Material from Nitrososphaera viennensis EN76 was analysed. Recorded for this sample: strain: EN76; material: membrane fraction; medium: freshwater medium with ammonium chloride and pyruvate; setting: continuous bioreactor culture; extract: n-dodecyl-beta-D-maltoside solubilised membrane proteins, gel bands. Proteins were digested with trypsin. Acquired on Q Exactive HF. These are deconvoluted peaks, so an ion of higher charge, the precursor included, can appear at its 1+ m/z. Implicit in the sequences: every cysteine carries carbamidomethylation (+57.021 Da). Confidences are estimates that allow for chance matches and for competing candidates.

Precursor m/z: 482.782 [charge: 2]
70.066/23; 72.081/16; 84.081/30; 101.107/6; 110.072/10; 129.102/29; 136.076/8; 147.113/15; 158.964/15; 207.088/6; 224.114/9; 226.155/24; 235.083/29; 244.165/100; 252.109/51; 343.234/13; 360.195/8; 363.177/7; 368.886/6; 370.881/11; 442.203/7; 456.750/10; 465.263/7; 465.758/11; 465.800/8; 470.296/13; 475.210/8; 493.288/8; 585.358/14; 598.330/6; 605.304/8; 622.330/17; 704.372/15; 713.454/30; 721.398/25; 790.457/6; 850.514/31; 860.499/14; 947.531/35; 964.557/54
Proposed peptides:
- NHKLEVPK (almost certain, 99%)
PTMs: none
Chemical formula: C43H73N13O12
Cleavages seen: 7 of 7
Organism: Nitrososphaera viennensis
Measured neutral mass: 963.549 Da
Order not shown by the fragments: none
Fragment matches: immonium P at 70.066, immonium V at 72.081, immonium K-NH3 at 84.081, immonium K at 101.107, immonium H at 110.072, y1-H2O at 129.102, y1 at 147.113, a2 at 224.114, y2-H2O at 226.155, b2-NH3 at 235.083, y2 at 244.165, b2 at 252.109, y3 at 343.234, b3-NH3 at 363.177, int KLEV at 470.296, b4 at 493.288, y5 at 585.358, b5-NH3 at 605.304, b5 at 622.330, b6-NH3 at 704.372, y6 at 713.454, b6 at 721.398, y7 at 850.514, prec at 964.557